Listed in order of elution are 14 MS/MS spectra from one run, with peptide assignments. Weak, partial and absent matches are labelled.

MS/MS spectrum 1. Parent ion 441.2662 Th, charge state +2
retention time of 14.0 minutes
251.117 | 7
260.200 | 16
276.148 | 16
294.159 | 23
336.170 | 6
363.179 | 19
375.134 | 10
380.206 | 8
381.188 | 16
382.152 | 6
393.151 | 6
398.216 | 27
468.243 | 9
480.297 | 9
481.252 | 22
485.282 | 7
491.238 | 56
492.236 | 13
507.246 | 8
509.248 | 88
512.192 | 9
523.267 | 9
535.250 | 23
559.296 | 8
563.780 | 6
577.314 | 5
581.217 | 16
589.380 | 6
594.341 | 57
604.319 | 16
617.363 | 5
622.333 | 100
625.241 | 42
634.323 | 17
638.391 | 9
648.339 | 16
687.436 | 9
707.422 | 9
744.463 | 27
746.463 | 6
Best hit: HGVSQLIK
Probability correct: 99%
Formula: C39H68N12O11
Bond coverage: 6 of 7
Peptide ends: one end was not made by the enzyme
Annotated peaks: [(260.200, "y2"), (276.148, "b3-H2O"), (294.159, "b3"), (363.179, "b4-H2O"), (381.188, "b4"), (481.252, "a5"), (491.238, "b5-H2O"), (509.248, "b5"), (594.341, "a6"), (604.319, "b6-H2O"), (622.333, "b6"), (687.436, "y6"), (744.463, "y7")]

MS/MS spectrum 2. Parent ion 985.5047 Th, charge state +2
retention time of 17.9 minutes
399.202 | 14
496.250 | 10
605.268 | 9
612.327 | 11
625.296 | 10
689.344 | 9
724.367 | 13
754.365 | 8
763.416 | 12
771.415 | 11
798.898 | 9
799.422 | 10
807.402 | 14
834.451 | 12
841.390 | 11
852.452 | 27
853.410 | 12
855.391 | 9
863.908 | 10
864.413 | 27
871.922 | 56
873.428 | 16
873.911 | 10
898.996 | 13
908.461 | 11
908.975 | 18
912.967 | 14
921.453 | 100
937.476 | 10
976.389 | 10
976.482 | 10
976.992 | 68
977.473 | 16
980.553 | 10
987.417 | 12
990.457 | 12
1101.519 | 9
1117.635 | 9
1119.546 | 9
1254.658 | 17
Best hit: not identified

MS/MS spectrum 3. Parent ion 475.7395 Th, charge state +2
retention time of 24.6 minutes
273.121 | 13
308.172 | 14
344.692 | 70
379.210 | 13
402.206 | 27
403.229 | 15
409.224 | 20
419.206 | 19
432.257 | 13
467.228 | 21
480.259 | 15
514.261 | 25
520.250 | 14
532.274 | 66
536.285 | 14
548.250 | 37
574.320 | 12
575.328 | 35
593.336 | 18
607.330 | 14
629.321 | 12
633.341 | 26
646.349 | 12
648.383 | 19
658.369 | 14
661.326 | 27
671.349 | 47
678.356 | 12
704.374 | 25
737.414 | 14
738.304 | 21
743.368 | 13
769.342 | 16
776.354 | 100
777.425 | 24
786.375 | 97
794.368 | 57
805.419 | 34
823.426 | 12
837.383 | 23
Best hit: FDREIDR
Probability correct: 99%
Formula: C40H63N13O14
Bond coverage: 6 of 6
Peptide ends: one end was not made by the enzyme
Annotated peaks: [(273.121, "y2-NH3"), (344.692, "y5++"), (402.206, "y6++"), (403.229, "y3"), (419.206, "b3"), (467.228, "precursor-NH3++"), (514.261, "y4-H2O"), (520.250, "a4"), (532.274, "y4"), (548.250, "b4"), (633.341, "a5"), (661.326, "b5"), (671.349, "y5-NH3"), (776.354, "b6"), (786.375, "y6-NH3")]

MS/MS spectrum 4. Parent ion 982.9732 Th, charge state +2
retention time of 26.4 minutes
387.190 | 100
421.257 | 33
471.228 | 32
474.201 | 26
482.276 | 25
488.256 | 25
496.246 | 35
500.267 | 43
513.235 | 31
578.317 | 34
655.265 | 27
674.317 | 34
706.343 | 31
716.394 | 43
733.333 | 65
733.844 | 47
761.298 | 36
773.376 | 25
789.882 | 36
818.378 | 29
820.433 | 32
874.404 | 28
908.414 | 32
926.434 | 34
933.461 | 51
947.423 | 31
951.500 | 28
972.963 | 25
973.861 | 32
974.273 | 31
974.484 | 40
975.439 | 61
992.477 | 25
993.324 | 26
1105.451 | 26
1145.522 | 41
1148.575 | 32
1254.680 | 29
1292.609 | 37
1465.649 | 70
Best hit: ISGEIC(pam)GSQQAGGGAGTTTAK
Probability correct: 75%
Annotated peaks: [(387.190, "b4"), (474.201, "int. GEIC(pam)"), (500.267, "b5"), (578.317, "y6"), (674.317, "b6"), (733.333, "y16++"), (789.882, "y17++"), (818.378, "b8"), (874.404, "y19-NH3++"), (926.434, "y20++"), (1145.522, "b11"), (1465.649, "y16")]

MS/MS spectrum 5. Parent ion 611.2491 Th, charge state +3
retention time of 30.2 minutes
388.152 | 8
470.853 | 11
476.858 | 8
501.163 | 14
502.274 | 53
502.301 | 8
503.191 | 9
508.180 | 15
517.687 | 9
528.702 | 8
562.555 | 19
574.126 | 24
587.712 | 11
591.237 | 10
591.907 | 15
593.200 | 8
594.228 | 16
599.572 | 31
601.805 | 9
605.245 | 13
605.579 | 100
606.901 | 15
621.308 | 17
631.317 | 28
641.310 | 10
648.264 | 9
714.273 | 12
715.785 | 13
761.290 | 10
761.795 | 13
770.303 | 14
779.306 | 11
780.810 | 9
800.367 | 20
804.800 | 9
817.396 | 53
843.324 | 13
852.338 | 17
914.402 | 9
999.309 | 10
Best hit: QFEDEKANWEAQQR plus an iron(III) ion in place of three protons (+52.911 Da), site not determined
Probability correct: 40%
Annotated peaks: [(388.152, "b3-NH3"), (502.274, "y4"), (605.245, "precursor-H2O+++"), (621.308, "y10-H2O++"), (631.317, "y5"), (714.273, "y11++"), (800.367, "y6-NH3"), (817.396, "y6"), (843.324, "y13-H2O++"), (852.338, "y13++")]

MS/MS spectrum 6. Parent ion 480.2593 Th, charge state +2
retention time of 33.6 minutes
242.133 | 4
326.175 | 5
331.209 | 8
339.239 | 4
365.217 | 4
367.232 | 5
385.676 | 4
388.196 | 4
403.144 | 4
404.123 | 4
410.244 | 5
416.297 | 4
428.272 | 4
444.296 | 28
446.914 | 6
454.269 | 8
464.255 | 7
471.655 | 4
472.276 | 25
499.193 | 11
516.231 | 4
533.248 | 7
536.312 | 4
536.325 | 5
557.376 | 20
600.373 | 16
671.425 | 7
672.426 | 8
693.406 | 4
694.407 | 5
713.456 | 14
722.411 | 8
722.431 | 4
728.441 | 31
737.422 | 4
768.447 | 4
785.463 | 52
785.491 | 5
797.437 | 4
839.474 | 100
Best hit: C(pam)GGNLLGVR
Probability correct: 99%
Formula: C39H70N14O12S
Bond coverage: 6 of 8
Peptide ends: one end was not made by the enzyme
Annotated peaks: [(331.209, "y3"), (403.144, "b4"), (444.296, "y4"), (499.193, "b5-NH3"), (516.231, "b5"), (557.376, "y5"), (671.425, "y6"), (728.441, "y7"), (768.447, "y8-NH3"), (785.463, "y8")]

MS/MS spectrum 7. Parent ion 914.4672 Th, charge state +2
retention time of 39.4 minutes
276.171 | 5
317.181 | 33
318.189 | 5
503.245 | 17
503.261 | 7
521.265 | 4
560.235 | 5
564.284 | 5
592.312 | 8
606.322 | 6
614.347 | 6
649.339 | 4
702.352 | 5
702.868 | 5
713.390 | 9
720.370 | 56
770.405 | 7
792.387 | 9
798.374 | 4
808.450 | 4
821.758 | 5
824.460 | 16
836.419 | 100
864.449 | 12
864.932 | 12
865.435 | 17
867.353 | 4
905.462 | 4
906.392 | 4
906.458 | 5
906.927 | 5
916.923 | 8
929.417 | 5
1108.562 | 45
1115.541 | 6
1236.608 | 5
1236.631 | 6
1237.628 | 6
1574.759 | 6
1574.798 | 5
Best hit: VGPP(ox)GPAGAP(ox)GPAGPLGEP(ox)GK
Probability correct: 65%
Annotated peaks: [(317.181, "y3"), (503.245, "y5"), (503.261, "b6-H2O"), (521.265, "b6"), (592.312, "b7"), (649.339, "b8"), (702.352, "b9-H2O"), (702.868, "y16++"), (713.390, "y7"), (720.370, "b9"), (770.405, "y8"), (836.419, "y19++"), (864.932, "y20++"), (865.435, "y20++ iso1"), (905.462, "precursor-H2O++"), (1108.562, "y12"), (1115.541, "b14"), (1236.631, "y14"), (1237.628, "y14 iso1"), (1574.798, "y18")]

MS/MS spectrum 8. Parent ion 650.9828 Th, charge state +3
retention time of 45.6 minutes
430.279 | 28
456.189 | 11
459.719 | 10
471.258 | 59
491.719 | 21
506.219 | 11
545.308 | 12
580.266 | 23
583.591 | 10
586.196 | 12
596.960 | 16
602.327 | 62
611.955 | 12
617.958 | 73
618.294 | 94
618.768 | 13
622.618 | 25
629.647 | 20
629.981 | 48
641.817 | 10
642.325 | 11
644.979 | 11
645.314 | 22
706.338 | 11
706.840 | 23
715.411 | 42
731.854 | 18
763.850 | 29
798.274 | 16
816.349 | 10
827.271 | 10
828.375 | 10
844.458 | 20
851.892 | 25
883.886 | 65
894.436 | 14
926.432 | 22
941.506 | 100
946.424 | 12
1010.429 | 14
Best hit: VLT(-h2o)EDEM(ox)GHPEIGDAIAR
Probability correct: 80%
Other possibilities: VLTE(-h2o)DEM(ox)GHPEIGDAIAR, 5%
Positional isomers that this scan does not fully resolve.
Annotated peaks for the leading candidate: [(430.279, "y4"), (471.258, "y9++"), (545.308, "y5"), (580.266, "y16+++"), (602.327, "y6"), (617.958, "y17+++"), (618.294, "y17+++ iso1"), (618.768, "b11++"), (629.647, "precursor-CH4SO+++"), (641.817, "y12++"), (644.979, "precursor-H2O+++"), (645.314, "precursor-NH3+++"), (706.338, "y13++"), (715.411, "y7"), (731.854, "y14-CH4SO++"), (763.850, "y14++"), (816.349, "b7"), (828.375, "y15++"), (844.458, "y8"), (894.436, "y17-CH4SO++"), (926.432, "y17++"), (941.506, "y9"), (946.424, "b9-CH4SO"), (1010.429, "b9")]

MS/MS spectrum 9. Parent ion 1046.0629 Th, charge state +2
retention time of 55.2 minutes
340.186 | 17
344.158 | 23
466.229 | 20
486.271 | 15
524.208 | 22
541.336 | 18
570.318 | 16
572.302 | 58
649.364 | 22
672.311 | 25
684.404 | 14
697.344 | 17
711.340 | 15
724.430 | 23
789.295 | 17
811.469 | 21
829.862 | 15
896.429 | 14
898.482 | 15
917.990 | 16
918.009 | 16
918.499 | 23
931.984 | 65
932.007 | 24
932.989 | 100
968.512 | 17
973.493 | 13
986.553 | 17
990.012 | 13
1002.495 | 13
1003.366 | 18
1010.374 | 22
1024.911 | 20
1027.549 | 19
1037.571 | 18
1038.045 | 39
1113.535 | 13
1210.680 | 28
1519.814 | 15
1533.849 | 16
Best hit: KAAVEALQSQALHATSQQPL
Probability correct: 60%
Annotated peaks: [(340.186, "y3-NH3"), (570.318, "b6"), (572.302, "y5"), (811.469, "b8"), (898.482, "b9"), (931.984, "b18++"), (973.493, "y19-NH3++"), (1037.571, "precursor-NH3++"), (1210.680, "b12"), (1519.814, "b15")]

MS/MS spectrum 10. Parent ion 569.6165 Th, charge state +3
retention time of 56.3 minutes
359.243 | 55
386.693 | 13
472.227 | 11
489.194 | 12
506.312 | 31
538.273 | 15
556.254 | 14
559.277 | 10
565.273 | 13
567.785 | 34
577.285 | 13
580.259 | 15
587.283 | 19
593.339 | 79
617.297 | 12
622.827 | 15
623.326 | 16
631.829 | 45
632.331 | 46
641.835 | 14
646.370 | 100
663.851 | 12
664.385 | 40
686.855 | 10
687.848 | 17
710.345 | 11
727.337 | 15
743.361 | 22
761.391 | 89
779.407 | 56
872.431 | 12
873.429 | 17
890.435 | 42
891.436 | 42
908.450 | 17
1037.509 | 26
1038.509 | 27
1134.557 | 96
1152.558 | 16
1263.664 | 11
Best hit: not identified

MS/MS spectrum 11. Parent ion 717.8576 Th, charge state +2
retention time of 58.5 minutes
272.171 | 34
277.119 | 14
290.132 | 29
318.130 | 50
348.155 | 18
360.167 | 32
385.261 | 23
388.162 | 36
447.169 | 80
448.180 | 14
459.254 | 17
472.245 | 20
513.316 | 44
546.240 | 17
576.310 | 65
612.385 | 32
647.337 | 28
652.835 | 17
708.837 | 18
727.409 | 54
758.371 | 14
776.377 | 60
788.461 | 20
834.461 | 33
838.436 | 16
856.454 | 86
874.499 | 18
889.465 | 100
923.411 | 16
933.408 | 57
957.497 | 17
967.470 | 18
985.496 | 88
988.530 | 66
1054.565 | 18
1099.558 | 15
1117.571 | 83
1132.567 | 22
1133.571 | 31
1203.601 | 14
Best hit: MWEVLESTTQT(-h2o)K
Probability correct: 40%
Other possibilities: MWEVLESTT(-h2o)QTK, 40%
Positional isomers that this scan does not fully resolve.
Annotated peaks for the leading candidate: [(290.132, "a2"), (318.130, "b2"), (447.169, "b3"), (459.254, "y4"), (546.240, "b4"), (647.337, "y6"), (708.837, "precursor-H2O++"), (758.371, "y7-H2O"), (776.377, "y7"), (889.465, "y8"), (988.530, "y9"), (1099.558, "y10-H2O"), (1117.571, "y10")]

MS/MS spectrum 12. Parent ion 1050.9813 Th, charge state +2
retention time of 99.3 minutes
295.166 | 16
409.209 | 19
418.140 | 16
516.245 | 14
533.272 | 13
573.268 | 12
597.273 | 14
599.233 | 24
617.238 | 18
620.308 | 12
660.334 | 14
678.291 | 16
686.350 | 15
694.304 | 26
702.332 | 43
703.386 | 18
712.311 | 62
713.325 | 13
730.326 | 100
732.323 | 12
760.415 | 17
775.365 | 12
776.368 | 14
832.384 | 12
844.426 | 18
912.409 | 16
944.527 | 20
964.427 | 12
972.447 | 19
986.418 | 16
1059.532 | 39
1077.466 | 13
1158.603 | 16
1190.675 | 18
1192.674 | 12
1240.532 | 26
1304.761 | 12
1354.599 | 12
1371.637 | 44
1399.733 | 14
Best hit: ELGDDSLPSSQFLDGMNYL
Probability correct: 90%
Formula: C91H137N21O34S
Bond coverage: 7 of 18
Peptide ends: one end was not made by the enzyme
Annotated peaks: [(295.166, "y2"), (409.209, "y3"), (418.140, "int. DGMN"), (597.273, "y5"), (599.233, "b6-H2O"), (617.238, "b6"), (660.334, "int. PSSQFL"), (702.332, "a7"), (712.311, "y6"), (730.326, "b7"), (972.447, "y8"), (1354.599, "y12-NH3"), (1371.637, "y12")]

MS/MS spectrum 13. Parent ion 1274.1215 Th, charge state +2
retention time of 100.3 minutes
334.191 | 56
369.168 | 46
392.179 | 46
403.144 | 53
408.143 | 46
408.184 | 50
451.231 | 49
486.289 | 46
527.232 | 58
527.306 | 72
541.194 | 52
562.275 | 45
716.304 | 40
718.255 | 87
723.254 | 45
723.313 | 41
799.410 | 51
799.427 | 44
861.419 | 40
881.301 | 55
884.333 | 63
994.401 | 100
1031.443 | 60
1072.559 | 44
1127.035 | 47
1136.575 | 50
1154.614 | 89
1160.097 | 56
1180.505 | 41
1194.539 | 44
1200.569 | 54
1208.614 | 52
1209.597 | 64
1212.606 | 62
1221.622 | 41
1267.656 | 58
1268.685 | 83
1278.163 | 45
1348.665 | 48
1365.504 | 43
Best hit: MPC(pam)AEDYLSVVLN(deam)QLC(pam)VLHEK
Probability correct: 20%
Other possibilities: MPC(pam)AEDYLSVVLNQLC(pam)VLHEK with an M+1 precursor, 15%; MPC(pam)AEDYLSVVLNQ(deam)LC(pam)VLHEK, 10%
Annotated peaks for the leading candidate: [(392.179, "int. DYL"), (403.144, "b3"), (408.143, "int. EDY"), (718.255, "b6"), (799.410, "y6"), (881.301, "b7"), (994.401, "b8"), (1180.505, "b10"), (1208.614, "y20++"), (1268.685, "y10")]

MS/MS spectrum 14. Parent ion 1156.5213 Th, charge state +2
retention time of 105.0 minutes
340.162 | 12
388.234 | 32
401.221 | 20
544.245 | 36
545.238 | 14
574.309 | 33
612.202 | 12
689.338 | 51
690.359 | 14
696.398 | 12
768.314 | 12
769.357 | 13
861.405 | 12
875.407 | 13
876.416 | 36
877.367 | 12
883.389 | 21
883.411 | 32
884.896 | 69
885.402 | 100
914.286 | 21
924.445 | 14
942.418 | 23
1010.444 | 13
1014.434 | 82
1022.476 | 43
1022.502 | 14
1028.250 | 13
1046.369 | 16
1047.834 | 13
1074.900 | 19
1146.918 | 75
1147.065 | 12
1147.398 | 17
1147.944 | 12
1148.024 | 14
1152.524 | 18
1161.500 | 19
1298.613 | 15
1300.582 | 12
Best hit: (pyro)-EFGIDPQNMFEFWDWVGGR
Probability correct: 75%
Annotated peaks: [(340.162, "int. PQN"), (388.234, "y4"), (544.245, "b5"), (574.309, "y5"), (689.338, "y6"), (769.357, "b7"), (875.407, "y7"), (883.389, "b8"), (884.896, "y14++"), (885.402, "y14++ iso1"), (942.418, "y15++"), (1014.434, "b9"), (1022.476, "y8"), (1148.024, "precursor-NH3++"), (1161.500, "b10"), (1298.613, "y10")]

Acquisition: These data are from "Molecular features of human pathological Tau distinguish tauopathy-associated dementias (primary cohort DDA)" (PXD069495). The material is from Homo sapiens. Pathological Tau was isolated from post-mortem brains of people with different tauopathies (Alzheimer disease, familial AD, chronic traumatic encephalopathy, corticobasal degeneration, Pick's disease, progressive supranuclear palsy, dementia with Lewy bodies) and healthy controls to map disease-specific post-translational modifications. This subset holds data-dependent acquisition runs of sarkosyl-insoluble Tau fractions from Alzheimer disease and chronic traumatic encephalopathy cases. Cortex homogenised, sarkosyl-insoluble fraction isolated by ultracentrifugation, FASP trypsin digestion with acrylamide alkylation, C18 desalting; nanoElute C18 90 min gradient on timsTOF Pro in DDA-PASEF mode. Proteins were digested with trypsin. Acquired on timsTOF Pro.